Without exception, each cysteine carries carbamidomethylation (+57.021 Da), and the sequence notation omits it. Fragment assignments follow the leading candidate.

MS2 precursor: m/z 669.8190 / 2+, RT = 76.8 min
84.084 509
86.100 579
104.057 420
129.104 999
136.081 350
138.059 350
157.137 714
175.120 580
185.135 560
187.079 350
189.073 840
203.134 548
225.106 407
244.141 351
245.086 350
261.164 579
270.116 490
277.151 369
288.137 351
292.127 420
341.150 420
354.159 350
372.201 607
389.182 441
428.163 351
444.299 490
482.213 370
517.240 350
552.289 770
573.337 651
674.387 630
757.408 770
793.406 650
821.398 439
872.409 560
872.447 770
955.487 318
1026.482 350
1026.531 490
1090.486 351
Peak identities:
y2+ +NK	261.164
y4+ +YQ	552.289
y7+ +GAI	793.406
b2+ +MG	189.073
b3+ +V	288.137
y1-H2O+	129.104
y2-NH3+	244.141
y3-NH3+	372.201
y9-H2O++	517.240
b3-H2O+	270.116
imm K-NH3	84.084
imm L/I	86.100
imm M	104.057
imm Y	136.081
Peptide call: MGVEEGAIYQNK, probability 0.55; alternatively MGVEEGALYQNK, probability 0.35
The I/L forms fit the peaks equally well.

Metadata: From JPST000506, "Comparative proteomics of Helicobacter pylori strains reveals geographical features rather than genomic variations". Conditions of this sample: organism: Helicobacter pylori. Protease: trypsin.